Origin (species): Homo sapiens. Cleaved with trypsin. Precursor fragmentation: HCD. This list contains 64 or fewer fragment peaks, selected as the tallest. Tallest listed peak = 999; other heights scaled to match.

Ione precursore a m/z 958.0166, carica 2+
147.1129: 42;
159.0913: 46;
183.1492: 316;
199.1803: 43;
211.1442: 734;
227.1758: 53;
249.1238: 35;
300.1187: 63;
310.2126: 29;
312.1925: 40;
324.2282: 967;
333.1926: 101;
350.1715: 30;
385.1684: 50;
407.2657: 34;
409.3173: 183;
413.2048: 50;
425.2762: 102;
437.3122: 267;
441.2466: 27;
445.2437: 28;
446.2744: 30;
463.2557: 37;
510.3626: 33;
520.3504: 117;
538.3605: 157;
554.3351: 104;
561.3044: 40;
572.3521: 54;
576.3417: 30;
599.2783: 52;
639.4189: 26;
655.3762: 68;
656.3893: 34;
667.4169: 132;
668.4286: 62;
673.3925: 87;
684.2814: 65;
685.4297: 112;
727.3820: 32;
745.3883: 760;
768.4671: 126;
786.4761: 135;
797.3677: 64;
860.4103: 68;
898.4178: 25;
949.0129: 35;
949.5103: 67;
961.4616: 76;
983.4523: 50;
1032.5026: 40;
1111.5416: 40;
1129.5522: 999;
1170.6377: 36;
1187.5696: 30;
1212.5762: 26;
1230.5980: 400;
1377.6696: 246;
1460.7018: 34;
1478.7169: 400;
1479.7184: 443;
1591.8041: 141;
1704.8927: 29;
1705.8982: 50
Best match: PLLITFTPATDPSDLWK - 99%
Mods: none; Molecular formula: C91H139N19O26; Theoretical neutral mass: 1914.0139 Da; Precursor mass error: +2.5 ppm; Intensity explained: 88%; Protein match: G patch domain and ankyrin repeat-containing protein 1 (GPANK1, O95872); Location: 4-20; Species: Homo sapiens; Order taken from the database: P1-L2, P12-S13
Ions assigned: 1129.5522 = y10+, 324.2282 = b3+, 745.3883 = y6+, 211.1442 = b2+, 1479.7184 = y13+ M+1, 1230.5980 = y11+, 1478.7169 = y13+, 183.1492 = a2+, 437.3122 = b4+, 1377.6696 = y12+, 409.3173 = a4+, 538.3605 = b5+, 1591.8041 = y14+, 786.4761 = b7+, 667.4169 = b6-H2O+, 768.4671 = b7-H2O+, 520.3504 = b5-H2O+, 685.4297 = b6+, 333.1926 = y2+, 961.4616 = y8+, 860.4103 = y7+, 949.5103 = precursor-NH3++, 300.1187 = internal DPS, 227.1758 = internal LL, 599.2783 = internal PSDLW, 1705.8982 = y15+ M+1, 413.2048 = internal PSDL, 159.0913 = imm W, 199.1803 = internal LL-CO, 147.1129 = y1+, 1032.5026 = y9+, 561.3044 = y4+, 1111.5416 = y10-H2O+, 463.2557 = internal ITFT, 1170.6377 = b11+, 949.0129 = precursor-H2O++, 249.1238 = internal TF, 1460.7018 = y13-H2O+, 510.3626 = a5+, 727.3820 = y6-H2O+, 350.1715 = internal TFT, 446.2744 = y3+, 1704.8927 = y15+